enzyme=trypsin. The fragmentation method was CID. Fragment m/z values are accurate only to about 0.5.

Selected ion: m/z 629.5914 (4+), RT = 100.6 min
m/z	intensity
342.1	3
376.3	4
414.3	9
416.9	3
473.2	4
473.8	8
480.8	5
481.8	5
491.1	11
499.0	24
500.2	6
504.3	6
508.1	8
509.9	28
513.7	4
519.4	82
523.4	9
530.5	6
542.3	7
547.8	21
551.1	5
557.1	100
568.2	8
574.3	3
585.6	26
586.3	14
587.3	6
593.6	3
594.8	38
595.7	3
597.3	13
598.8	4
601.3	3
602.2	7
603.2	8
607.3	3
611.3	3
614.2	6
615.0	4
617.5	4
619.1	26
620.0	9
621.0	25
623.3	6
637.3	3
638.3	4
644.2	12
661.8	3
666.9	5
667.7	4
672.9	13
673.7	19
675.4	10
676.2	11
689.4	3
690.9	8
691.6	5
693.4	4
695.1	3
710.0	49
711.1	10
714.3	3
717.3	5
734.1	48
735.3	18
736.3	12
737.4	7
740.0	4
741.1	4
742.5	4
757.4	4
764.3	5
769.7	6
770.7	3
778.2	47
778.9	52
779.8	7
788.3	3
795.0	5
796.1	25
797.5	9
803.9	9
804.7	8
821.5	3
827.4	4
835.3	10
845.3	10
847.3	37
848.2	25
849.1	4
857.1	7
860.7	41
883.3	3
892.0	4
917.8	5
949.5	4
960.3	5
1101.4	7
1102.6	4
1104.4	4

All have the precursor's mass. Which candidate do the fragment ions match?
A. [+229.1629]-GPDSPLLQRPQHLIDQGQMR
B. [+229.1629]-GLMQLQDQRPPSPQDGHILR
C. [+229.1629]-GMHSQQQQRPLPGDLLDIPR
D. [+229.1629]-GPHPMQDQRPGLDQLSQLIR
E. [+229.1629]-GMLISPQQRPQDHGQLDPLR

A, sequence [+229.1629]-GPDSPLLQRPQHLIDQGQMR. Number of matched b and y ions: 30 for A, 3 for B, 7 for C, 4 for D and 8 for E.

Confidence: confident, 99%
Ions assigned: 491.1 y4 | 499.0 b3 | 519.4 b12(3+) or b8(2+) | 557.1 b13(3+) | 594.8 b14(3+) | 597.3 b9(2+) | 619.1 y5 | 620.0 y5+i | 644.2 y16(3+) | 710.0 b11(2+) | 734.1 y6 | 735.3 y6+i | 778.9 b12(2+) | 803.9 y13(2+) | 835.3 b13(2+) | 847.3 y7 | 848.2 y7+i | 860.7 y14(2+) | 960.3 y8